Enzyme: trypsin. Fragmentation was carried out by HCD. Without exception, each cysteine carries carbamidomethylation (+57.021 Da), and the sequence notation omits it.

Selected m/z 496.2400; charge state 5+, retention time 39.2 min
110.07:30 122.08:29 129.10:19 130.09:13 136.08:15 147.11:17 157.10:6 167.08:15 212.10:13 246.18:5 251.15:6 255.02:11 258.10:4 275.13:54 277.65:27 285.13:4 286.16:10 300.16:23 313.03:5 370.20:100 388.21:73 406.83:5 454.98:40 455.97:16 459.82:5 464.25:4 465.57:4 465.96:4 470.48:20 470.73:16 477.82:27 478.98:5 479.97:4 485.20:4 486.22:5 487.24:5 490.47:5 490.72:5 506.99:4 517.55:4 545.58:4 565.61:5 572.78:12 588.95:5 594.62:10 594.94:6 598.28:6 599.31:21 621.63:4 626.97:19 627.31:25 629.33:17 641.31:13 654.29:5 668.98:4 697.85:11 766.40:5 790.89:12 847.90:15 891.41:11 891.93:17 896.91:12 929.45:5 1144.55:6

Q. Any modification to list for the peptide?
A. No reportable modification.

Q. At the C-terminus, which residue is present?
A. K = lysine.

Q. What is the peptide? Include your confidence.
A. HHIPNPSNGELHSQYHGYYVK, highly likely

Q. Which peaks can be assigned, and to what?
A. 110.07 immonium H, 129.10 y1-H2O, 130.09 y1-NH3, 136.08 immonium Y, 147.11 y1, 212.10 PN internal, 246.18 y2, 251.15 HI internal, 275.13 b2, 300.16 b5++, 370.20 b3-H2O, 388.21 b3, 465.57 y11+++, 485.20 PSNGE internal, 565.61 y14+++, 572.78 y9++, 594.62 y15+++, 599.31 b5, 626.97 y16+++, 627.31 y16+++ iso1, 629.33 y5, 641.31 y10++, 697.85 y11++, 766.40 y6, 790.89 y13++, 847.90 y14++, 891.41 y15++, 929.45 y7, 1144.55 y9

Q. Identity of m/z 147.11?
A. It is y1 at m/z 147.11: the last residue (K), charge 1+.

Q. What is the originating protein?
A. Junctophilin-1 (JPH1, Q9HDC5), residues 536 to 556.